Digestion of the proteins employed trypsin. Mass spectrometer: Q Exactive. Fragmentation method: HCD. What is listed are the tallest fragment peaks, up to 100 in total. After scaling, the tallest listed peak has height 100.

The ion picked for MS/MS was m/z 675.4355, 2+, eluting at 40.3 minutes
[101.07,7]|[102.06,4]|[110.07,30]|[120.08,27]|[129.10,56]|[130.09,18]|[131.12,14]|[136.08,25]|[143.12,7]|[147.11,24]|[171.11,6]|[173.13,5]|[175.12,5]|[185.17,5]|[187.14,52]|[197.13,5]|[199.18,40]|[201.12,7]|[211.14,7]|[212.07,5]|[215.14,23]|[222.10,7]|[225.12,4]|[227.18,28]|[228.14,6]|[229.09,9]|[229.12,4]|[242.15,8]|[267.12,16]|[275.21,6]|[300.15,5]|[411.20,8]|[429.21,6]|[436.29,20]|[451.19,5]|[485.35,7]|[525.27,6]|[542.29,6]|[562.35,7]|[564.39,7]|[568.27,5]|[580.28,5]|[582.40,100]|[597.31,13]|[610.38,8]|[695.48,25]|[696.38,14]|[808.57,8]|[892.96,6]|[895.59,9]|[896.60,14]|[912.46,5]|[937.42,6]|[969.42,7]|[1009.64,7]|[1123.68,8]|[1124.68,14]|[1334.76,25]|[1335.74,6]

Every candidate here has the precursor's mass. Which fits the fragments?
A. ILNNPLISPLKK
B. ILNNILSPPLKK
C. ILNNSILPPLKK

Option: C; peptide: ILNNSILPPLKK. Matched b and y ion counts: 8 for A, 9 for B and 12 for C.

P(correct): 0.99
Fragment annotation:
* 129.10 = y1-H2O
* 130.09 = y1-NH3
* 147.11 = y1
* 199.18 = a2
* 227.18 = b2
* 275.21 = y2
* 429.21 = int. LNNS
* 436.29 = int. PPLK
* 485.35 = y4
* 525.27 = b5-NH3
* 542.29 = b5
* 562.35 = y10++
* 582.40 = y5
* 610.38 = y11-NH3++
* 695.48 = y6
* 808.57 = y7
* 895.59 = y8
* 1009.64 = y9
* 1123.68 = y10